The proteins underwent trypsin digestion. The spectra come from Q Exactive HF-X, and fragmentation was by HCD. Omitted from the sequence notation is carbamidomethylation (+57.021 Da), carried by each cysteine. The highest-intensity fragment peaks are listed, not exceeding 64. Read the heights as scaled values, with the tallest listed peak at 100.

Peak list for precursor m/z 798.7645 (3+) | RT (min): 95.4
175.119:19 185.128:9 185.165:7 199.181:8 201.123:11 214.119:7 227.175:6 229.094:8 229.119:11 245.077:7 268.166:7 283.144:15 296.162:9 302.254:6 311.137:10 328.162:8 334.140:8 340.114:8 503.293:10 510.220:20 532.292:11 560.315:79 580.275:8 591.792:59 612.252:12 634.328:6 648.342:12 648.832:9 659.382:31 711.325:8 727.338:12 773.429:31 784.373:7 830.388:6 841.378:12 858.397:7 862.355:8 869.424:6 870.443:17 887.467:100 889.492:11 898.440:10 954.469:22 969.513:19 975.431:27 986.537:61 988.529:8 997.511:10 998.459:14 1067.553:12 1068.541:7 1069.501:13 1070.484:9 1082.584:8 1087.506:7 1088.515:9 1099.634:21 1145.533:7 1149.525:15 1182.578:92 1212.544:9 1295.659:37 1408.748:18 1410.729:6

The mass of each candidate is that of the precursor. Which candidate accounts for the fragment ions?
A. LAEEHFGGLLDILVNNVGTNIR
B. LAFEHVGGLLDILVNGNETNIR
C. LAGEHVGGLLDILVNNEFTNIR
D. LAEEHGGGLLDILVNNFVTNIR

Chosen: A (LAEEHFGGLLDILVNNVGTNIR). Matching b and y ions: 19 for A, 3 for B, 3 for C and 4 for D.

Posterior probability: 0.99
Annotation: y8 (887.467), b11 (1182.578), y5 (560.315), y9 (986.537), b11++ (591.792), b12 (1295.659), y6 (659.382), y7 (773.429), b9 (954.469), y10 (1099.634), y1 (175.119), y9-NH3 (969.513), b13 (1408.748), y8-NH3 (870.443), b10 (1067.553), b6 (727.338), b12++ (648.342), b8 (841.378), int. LD (229.119), int. LD-CO (201.123), y4 (503.293), b2 (185.128), b3-H2O (296.162), b5 (580.275), int. NN (229.094), y10-NH3 (1082.584), int. VNN (328.162), int. LL-CO (199.181), int. VN (214.119), int. LL (227.175)